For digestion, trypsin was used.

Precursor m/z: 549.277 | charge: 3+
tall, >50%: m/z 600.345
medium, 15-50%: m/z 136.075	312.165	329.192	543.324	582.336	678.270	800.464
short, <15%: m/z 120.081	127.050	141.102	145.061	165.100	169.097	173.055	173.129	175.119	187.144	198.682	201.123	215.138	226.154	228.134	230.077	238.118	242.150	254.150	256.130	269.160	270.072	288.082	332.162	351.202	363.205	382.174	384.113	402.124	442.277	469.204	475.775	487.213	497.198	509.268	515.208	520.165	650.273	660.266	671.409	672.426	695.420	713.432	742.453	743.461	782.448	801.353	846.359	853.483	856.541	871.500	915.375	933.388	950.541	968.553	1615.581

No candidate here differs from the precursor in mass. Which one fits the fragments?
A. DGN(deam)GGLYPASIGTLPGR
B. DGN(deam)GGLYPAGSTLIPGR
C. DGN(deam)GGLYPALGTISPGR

A, DGN(deam)GGLYPASIGTLPGR.

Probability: 0.98
Assigned peaks:
m/z 136.075: immonium Y
m/z 141.102: internal-PA-CO
m/z 145.061: a2
m/z 165.100: y3++
m/z 169.097: internal-PA
m/z 173.055: b2
m/z 173.129: internal-SI-CO
m/z 175.119: y1
m/z 187.144: internal-TL-CO
m/z 201.123: internal-SI
m/z 215.138: internal-TL
m/z 228.134: internal-GGL
m/z 230.077: internal-GN(deam)G
m/z 238.118: internal-PAS-H2O
m/z 256.130: internal-PAS
m/z 270.072: b3-H2O
m/z 288.082: b3
m/z 312.165: y3-NH3
m/z 329.192: y3
m/z 332.162: internal-YPA
m/z 384.113: b5-H2O
m/z 402.124: b5
m/z 442.277: y4
m/z 475.775: y10-H2O++
m/z 487.213: a6
m/z 497.198: b6-H2O
m/z 515.208: b6
m/z 543.324: y5
m/z 582.336: y6-H2O
m/z 600.345: y6
m/z 650.273: a7
m/z 660.266: b7-H2O
m/z 678.270: b7
m/z 695.420: y7-H2O
m/z 713.432: y7
m/z 782.448: y8-H2O
m/z 800.464: y8
m/z 846.359: b9
m/z 853.483: y9-H2O
m/z 871.500: y9
m/z 915.375: b10-H2O
m/z 933.388: b10
m/z 950.541: y10-H2O
m/z 968.553: y10